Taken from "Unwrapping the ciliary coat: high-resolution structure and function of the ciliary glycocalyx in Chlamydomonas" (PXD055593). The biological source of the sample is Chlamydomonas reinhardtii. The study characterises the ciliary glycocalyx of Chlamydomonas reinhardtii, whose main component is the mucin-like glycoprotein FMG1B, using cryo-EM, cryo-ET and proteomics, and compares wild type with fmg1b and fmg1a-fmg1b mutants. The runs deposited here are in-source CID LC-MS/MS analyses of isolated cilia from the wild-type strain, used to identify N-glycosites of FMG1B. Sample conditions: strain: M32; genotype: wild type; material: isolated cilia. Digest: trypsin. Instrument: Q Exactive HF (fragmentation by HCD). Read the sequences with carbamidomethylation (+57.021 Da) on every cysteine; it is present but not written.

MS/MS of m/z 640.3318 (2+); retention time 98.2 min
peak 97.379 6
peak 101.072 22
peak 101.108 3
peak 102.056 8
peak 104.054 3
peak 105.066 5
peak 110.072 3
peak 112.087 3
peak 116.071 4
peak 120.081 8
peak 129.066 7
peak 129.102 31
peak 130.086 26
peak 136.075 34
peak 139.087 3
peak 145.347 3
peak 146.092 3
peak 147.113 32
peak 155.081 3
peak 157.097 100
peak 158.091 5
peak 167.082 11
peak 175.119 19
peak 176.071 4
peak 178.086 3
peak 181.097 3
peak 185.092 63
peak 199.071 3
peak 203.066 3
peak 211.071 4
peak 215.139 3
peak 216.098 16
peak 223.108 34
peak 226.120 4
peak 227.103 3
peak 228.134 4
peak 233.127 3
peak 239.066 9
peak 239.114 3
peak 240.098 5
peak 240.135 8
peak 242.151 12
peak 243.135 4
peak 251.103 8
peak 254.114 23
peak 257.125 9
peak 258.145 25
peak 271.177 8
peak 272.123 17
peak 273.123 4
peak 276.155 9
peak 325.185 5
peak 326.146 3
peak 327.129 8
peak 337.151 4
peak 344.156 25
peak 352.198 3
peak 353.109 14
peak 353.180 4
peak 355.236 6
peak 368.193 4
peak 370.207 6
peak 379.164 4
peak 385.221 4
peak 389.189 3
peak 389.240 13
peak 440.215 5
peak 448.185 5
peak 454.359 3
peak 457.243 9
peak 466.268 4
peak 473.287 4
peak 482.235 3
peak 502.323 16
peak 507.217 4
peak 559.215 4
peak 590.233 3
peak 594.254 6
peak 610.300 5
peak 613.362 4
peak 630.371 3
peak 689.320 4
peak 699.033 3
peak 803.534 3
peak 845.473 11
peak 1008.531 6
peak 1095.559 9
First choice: SPSYSQQLLEK [99%]
Calculated mass: 1278.6456 Da | Precursor mass error: +2.7 ppm | Explained intensity: 71% | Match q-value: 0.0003 | Protein: Sperm-associated antigen 6 (CHLRE_09g394251v5, A0A2K3DEG1) | Position in protein: 491-501 | Measured neutral mass: 1278.649 Da | Specificity: one end was not made by the enzyme | Order not fixed by the main ion series: S1-P2, S5-Q6
Peak annotations: 157.097 (a2); 185.092 (b2); 136.075 (imm(Y)); 223.108 (internal-SY-CO); 147.113 (y1); 129.102 (y1-H2O); 130.086 (y1-NH3); 344.156 (internal-SQQ); 258.145 (y2-H2O); 254.114 (b3-H2O); 101.072 (imm(Q)); 272.123 (b3); 216.098 (internal-SQ); 502.323 (y4); 389.240 (y3); 242.151 (internal-QL); 167.082 (b2-H2O); 845.473 (y7); 257.125 (internal-QQ); 457.243 (internal-SQQL); 1095.559 (y9); 276.155 (y2); 251.103 (internal-SY); 102.056 (imm(E)); 1008.531 (y8); 370.207 (internal-QQL); 355.236 (internal-QLL); 507.217 (internal-YSQQ); 613.362 (y5-NH3); 243.135 (internal-LE); 326.146 (internal-SQQ-H2O); 215.139 (internal-LE-CO); 630.371 (y5); 101.108 (imm(K))